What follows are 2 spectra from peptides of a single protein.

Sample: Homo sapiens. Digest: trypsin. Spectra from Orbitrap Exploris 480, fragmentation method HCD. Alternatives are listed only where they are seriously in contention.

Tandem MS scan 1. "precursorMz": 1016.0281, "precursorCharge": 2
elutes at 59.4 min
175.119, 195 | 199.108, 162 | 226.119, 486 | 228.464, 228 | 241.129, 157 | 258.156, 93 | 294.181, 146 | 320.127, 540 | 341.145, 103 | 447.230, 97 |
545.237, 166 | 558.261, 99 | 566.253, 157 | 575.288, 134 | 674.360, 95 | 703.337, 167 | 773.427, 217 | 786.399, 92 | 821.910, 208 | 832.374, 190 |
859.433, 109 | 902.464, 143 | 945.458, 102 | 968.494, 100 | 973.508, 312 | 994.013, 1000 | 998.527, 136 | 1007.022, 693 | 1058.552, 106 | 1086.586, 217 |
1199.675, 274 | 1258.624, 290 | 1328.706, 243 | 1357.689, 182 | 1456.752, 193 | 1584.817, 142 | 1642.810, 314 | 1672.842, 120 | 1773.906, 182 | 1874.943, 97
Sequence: TRTSQEELLAEVVQGQSR (prob. 99%)
Fragment matches:
| m/z | ion |
|---|---|
| 175.12 | y1 |
| 447.23 | y4 |
| 575.29 | y5 |
| 674.36 | y6 |
| 773.43 | y7 |
| 902.46 | y8 |
| 973.51 | y9 |
| 1086.59 | y10 |
| 1199.68 | y11 |
| 1328.71 | y12 |
| 1672.84 | y15 |
| 1773.91 | y16 |
| 258.16 | b2 |
| 703.34 | b6 |
| 832.37 | b7 |
| 945.46 | b8 |
| 1058.55 | b9 |
| 1258.62 | b11 |
| 1357.69 | b12 |
| 1456.75 | b13 |
| 1584.82 | b14 |
| 558.26 | y5-NH3 |
| 241.13 | b2-NH3 |
| 1007.02 | precursor-H2O^2 |

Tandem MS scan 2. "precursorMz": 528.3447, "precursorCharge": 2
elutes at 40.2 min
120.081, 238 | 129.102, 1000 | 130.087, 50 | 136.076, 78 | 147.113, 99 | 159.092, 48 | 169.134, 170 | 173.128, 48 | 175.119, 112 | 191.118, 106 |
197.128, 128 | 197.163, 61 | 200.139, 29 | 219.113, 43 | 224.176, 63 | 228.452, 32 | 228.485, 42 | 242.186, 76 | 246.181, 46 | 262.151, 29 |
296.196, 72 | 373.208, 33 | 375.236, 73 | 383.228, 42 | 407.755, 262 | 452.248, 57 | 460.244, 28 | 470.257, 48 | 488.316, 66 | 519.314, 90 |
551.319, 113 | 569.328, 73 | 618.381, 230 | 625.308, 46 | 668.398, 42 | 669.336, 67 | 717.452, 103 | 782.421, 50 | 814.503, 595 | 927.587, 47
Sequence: KLPVVSSVVK (prob. 99%)
Fragment matches:
| m/z | ion |
|---|---|
| 147.11 | y1 |
| 246.18 | y2 |
| 519.31 | y5 |
| 618.38 | y6 |
| 717.45 | y7 |
| 814.50 | y8 |
| 407.76 | y8^2 |
| 927.59 | y9 |
| 242.19 | b2 |
| 129.10 | y1-H2O |
| 130.09 | y1-NH3 |
| 224.18 | b2-H2O |
| 296.20 | int PVV |
| 373.21 | int VVSS |
| 383.23 | int PVVS |
| 470.26 | int PVVSS |
| 569.33 | int PVVSSV |

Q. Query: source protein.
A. Zinc finger CCCH domain-containing protein 14 (ZC3H14, Q6PJT7).

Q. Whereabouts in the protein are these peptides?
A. KLPVVSSVVK (295-304), TRTSQEELLAEVVQGQSR (387-404).

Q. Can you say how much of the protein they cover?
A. Coverage = 28/736 residues = 4%.